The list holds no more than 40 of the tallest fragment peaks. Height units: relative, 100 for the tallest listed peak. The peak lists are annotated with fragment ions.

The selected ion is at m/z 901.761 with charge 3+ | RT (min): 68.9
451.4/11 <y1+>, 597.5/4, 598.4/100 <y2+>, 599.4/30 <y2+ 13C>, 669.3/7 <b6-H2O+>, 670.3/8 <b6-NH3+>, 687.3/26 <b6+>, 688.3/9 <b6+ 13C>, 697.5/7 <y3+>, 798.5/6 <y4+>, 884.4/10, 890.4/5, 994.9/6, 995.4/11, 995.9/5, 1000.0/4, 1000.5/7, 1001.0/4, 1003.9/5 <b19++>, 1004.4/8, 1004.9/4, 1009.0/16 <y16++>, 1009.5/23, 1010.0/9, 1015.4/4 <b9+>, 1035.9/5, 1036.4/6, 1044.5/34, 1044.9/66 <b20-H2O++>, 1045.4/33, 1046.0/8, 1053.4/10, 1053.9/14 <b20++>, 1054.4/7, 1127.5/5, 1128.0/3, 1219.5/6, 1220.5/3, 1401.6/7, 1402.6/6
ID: VEQNSEPC(cam)AGSSSESDLQTVFK(tmtpro) (90%)
Modified residues: carbamidomethylation on C8 and a TMTpro tag on K22
Elemental formula: C106[13C]7H180N28[15N]2O44S
Explained intensity: 57%
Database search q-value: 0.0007
Protein match: Putative E3 ubiquitin-protein ligase UBR7 (UBR7, Q8N806)
Location: 253-274
Taxon: Homo sapiens
Residues the ladder does not order: V1-E6, P7-A9, G10-Q18

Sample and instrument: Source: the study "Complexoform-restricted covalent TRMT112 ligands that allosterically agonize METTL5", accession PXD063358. Sample from Homo sapiens. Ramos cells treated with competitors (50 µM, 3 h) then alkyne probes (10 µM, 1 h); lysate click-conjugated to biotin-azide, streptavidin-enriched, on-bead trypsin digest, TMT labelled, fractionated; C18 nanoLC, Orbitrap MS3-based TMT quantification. Experimental condition: strain: Ramos; material: cells; extract: streptavidin enrichment of probe-labelled proteins (protein-directed ABPP); method: TMT multiplex, MS3, Orbitrap; multiplexed conditions: DMSO or competitors FWG-1A, FWG-1B, FWG-2A, FWG-2B (50 µM, 3 h) followed by alkyne probes FWG-3A, FWG-3B, FWG-4A, FWG-4B (10 µM, 1 h); fraction: 04. The proteins were cleaved with trypsin. Fragment ions were generated by CID. The fragment scans are low resolution (about ±0.5 m/z).